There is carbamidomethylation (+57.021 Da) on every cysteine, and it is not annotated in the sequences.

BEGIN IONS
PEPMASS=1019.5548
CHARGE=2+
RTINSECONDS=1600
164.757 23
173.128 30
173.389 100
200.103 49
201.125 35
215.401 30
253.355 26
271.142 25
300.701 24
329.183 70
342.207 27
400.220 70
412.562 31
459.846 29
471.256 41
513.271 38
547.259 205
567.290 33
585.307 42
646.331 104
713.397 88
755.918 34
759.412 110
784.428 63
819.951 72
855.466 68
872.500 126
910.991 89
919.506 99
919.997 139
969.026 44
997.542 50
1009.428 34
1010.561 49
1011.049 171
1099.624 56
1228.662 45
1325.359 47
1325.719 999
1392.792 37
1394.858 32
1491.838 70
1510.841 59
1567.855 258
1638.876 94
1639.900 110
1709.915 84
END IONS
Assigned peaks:
- y5, 547.259
- y6, 646.331
- y7, 759.412
- y8, 872.500
- y10, 1099.624
- y11, 1228.662
- y12, 1325.719
- y14, 1510.841
- y14++, 755.918
- y15, 1567.855
- y15++, 784.428
- y16, 1638.876
- y16++, 819.951
- y17, 1709.915
- y17++, 855.466
- y18++, 919.506
- y19++, 969.026
- b2, 201.125
- b3, 329.183
- b4, 400.220
- b5, 471.256
- b7, 585.307
- b8, 713.397
- b14, 1392.792
- b15, 1491.838
- y18-NH3++, 910.991
- b7-H2O, 567.290
- a2, 173.128
- precursor-H2O++, 1010.561
- precursor-NH3++, 1011.049
- int(QA), 200.103
- int(QAA), 271.142
Interpretation: TVQAAGGKPENILLVGNNSR (almost certain, 99%)
Formula: C86H148N28O29
Monoisotopic mass: 2037.0967 Da
Error: -0.8 ppm
Share of listed intensity explained: 82%
Backbone bonds with an ion: 14 of 19
Protein: Putative transcriptional regulator YvhJ (yvhJ, A0A0D8FXJ1)
Species: Ferrimicrobium acidiphilum
Precursor neutral mass: 2037.095 Da
Specificity: one end was not made by the enzyme

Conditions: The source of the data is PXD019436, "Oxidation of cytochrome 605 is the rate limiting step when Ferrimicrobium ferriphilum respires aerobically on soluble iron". The sample was sourced from Ferrimicrobium acidiphilum DSM 19497. The sample: run type: fraction series; strain: DSM 19497; material: cells; fraction: basic reverse phase fraction 10. Digestion enzyme: trypsin. These are HCD spectra acquired on Orbitrap Fusion.